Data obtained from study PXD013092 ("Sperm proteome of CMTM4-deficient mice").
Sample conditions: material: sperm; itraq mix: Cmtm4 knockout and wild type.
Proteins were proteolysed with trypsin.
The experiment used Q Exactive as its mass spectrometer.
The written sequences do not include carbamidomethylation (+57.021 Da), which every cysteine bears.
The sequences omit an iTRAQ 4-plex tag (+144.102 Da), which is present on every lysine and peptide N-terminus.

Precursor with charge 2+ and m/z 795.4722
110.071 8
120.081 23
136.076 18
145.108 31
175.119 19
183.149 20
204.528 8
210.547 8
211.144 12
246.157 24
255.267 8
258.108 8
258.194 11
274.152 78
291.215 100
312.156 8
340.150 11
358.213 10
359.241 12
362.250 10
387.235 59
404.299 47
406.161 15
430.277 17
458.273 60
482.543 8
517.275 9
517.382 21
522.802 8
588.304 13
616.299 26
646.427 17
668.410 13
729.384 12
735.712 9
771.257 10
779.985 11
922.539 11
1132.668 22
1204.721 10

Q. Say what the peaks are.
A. 291.215 y1, 404.299 y2, 517.382 y3, 646.427 y4, 922.539 y6, 1132.668 y8, 274.152 b1, 387.235 b2, 458.273 b3, 668.410 b5, 246.157 a1, 359.241 a2, 430.277 a3, 183.149 int. PL-CO, 211.144 int. PL, 358.213 int. PLF, 406.161 int. FEE, 616.299 int. PLFEE, 729.384 int. PLFEEL, 120.081 immonium F, 145.108 tag ion

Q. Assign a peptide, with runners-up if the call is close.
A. ELAPLFEELIK
Confidence: 99%
Close rivals: none found

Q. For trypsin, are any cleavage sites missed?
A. Zero missed sites.

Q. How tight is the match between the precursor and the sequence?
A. Theoretical m/z 795.4733; mass error -1.3 ppm.

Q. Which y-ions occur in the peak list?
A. y1, y2, y3, y4, y6 and y8.

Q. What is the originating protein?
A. Ragulator complex protein LAMTOR3 (Lamtor3, O88653), residues 109 to 119.